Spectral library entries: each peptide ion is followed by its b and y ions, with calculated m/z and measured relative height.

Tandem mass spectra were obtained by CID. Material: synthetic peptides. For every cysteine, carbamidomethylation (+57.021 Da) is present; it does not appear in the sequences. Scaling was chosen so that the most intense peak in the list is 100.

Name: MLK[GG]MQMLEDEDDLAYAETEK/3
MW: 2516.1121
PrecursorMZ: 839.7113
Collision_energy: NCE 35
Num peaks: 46
244.138 2 b3++
245.132 1 b2
373.688 5 b5++
377.203 10 y3
439.208 2 b6++
462.737 2 y8++
487.270 17 b3
495.750 5 b7++
506.246 18 y4
520.251 2 y9++
560.272 4 b8++
577.283 36 y5
577.764 8 y10++
618.310 12 b4
642.286 2 y11++
682.306 7 b10++
699.799 5 y12++
740.346 100 y6
746.369 18 b5
764.320 14 y13++
797.333 32 b12++
811.383 84 y7
820.862 10 y14++
853.875 9 b13++
877.409 19 b6
886.383 11 y15++
889.394 37 b14++
924.467 11 y8
950.412 5 y16++
970.926 11 b15++
990.493 18 b7
1006.444 15 b16++
1015.932 10 y17++
1039.494 15 y9
1070.965 14 b17++
1119.536 13 b8
1121.489 7 b18++
1137.001 9 y18++
1154.521 12 y10
1186.010 9 b19++
1193.543 5 y19++
1234.563 5 b9
1283.564 3 y11
1363.605 2 b10
1398.591 7 y12
1527.633 4 y13

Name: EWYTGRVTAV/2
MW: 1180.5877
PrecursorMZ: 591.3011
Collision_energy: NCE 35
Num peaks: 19
189.123 8 y2
290.171 5 y3
316.129 7 b2
352.208 1 y7++
389.239 5 y4
433.740 16 y8++
479.193 17 b3
497.243 13 b8++
526.780 23 y9++
532.762 100 b9++
545.341 8 y5
580.240 2 b4
602.362 19 y6
703.410 15 y7
793.363 3 b6
866.473 16 y8
892.431 4 b7
993.479 6 b8
1064.516 5 b9

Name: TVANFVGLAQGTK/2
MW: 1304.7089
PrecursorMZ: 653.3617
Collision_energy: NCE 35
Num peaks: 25
201.123 6 b2
248.160 1 y2
272.160 5 b3
305.182 12 y3
386.203 4 b4
387.229 3 y8++
433.241 15 y4
460.764 4 y9++
504.278 31 y5
533.272 22 b5
553.304 25 y11++
602.838 5 y12++
617.362 20 y6
632.340 26 b6
674.383 100 y7
689.362 4 b7
773.452 69 y8
802.446 10 b8
873.483 8 b9
920.520 22 y9
1001.541 8 b10
1034.563 19 y10
1058.563 2 b11
1105.600 44 y11
1159.611 10 b12

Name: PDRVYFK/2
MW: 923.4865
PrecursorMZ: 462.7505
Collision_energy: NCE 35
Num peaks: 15
147.113 12 y1
213.087 8 b2
294.181 20 y2
316.164 3 b5++
356.711 53 y5++
369.188 13 b3
389.698 4 b6++
414.224 4 y6++
457.245 6 y3
468.257 4 b4
556.313 4 y4
631.320 50 b5
712.414 14 y5
778.388 100 b6
827.441 6 y6

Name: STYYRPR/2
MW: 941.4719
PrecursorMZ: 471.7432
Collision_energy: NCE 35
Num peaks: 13
175.119 21 y1
189.087 18 b2
272.172 66 y2
296.172 16 y4++
352.150 7 b3
377.703 100 y5++
384.687 4 b6++
428.273 57 y3
515.214 4 b4
591.336 41 y4
671.315 41 b5
754.399 30 y5
768.367 14 b6

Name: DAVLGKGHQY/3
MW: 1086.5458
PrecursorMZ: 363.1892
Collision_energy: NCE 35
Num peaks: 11
182.081 29 y1
187.071 71 b2
286.140 14 b3
292.674 29 b6++
310.140 29 y2
345.172 57 y6++
389.714 43 b8++
401.714 57 y7++
453.743 43 b9++
486.767 100 y9++
689.337 14 y6

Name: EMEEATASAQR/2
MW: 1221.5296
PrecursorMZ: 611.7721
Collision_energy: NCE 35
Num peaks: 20
175.119 2 y1
261.090 4 b2
303.178 14 y2
374.215 33 y3
390.133 5 b3
461.247 100 y4
481.731 5 y9++
519.176 5 b4
532.284 70 y5
547.251 2 y10++
590.213 16 b5
633.331 88 y6
691.260 11 b6
704.369 49 y7
762.297 15 b7
833.411 24 y8
849.329 6 b8
920.367 3 b9
962.454 20 y9
1048.425 4 b10

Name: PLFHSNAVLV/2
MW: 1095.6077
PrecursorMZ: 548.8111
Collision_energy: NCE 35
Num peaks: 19
211.144 1 b2
231.170 20 y2
330.239 1 y3
384.195 6 b7++
401.276 1 y4
433.730 43 b8++
443.743 1 y8++
490.272 100 b9++
495.271 6 b4
500.285 6 y9++
515.319 3 y5
582.303 2 b5
602.351 1 y6
696.346 2 b6
739.410 1 y7
767.383 8 b7
866.452 73 b8
886.478 3 y8
979.536 9 b9

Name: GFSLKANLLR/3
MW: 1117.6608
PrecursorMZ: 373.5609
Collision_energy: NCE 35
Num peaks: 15
175.119 8 y1
201.147 8 y3++
205.097 29 b2
288.203 77 y2
292.129 10 b3
357.735 43 y6++
359.698 20 b7++
401.287 41 y3
405.213 9 b4
414.277 19 y7++
416.240 41 b8++
457.793 100 y8++
472.782 23 b9++
531.327 3 y9++
718.388 5 b7